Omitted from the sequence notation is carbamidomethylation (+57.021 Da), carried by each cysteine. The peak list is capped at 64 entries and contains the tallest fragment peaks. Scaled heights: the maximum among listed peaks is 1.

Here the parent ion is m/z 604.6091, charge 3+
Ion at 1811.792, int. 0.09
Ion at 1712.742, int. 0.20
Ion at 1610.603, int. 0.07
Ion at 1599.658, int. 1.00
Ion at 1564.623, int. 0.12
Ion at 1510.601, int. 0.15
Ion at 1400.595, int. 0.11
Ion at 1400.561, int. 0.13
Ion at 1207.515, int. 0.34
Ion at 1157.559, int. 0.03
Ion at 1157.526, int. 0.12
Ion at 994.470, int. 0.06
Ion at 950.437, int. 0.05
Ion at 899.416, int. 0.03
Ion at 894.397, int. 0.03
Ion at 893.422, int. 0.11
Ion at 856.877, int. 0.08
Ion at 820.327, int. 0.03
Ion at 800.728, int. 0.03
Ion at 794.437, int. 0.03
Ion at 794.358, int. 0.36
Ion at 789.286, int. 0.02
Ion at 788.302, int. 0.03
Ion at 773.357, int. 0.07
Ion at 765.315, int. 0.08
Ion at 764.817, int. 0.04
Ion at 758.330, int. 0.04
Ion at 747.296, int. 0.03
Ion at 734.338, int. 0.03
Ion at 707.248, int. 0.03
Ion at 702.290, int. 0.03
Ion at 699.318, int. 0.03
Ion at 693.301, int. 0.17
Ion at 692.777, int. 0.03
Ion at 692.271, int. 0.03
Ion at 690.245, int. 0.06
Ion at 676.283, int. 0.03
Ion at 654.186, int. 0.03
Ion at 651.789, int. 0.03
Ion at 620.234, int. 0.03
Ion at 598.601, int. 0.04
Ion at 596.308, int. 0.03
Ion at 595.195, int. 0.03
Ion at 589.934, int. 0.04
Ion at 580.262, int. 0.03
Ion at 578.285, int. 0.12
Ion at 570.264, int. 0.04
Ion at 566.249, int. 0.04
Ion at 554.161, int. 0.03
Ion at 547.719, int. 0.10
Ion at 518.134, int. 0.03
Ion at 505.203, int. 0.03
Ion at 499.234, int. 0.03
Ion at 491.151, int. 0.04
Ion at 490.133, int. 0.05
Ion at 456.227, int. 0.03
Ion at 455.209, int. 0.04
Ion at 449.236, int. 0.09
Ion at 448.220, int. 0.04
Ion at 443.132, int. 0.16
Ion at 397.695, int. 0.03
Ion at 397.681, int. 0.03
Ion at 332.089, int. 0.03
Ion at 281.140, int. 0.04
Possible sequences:
1. VLAQY(ph)YTVTDEHHR [90%]
2. VLAQYY(ph)TVTDEHHR [5%]
Chemical formula: C77H115N22O27P; Precursor mass error: +0.8 ppm; Bond coverage: 11 of 13; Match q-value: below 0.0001; Protein's organism: Homo sapiens; Residues whose order the peaks leave open: H12-R14
Peak assignments for the leading candidate:
1599.658 → y12
794.358 → y6
1712.742 → y13
693.301 → y5
443.132 → internal-AQY(ph)
1510.601 → y11-H2O
1400.561 → y10
1157.526 → y9
578.285 → y4
893.422 → y7
449.236 → y3
856.877 → y13++
994.470 → y8
598.601 → precursor-H2O+++
764.817 → y11++
570.264 → y9-H2O++
397.681 → y6++
692.271 → y10-NH3++
692.777 → y10-NH3++ 13C
676.283 → y5-NH3

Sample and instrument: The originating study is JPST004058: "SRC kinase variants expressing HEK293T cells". Biological source: Homo sapiens. Experimental condition: strain: HEK293T; material: cell lysate; extract: TiO2 phosphopeptide enrichment. enzyme=trypsin.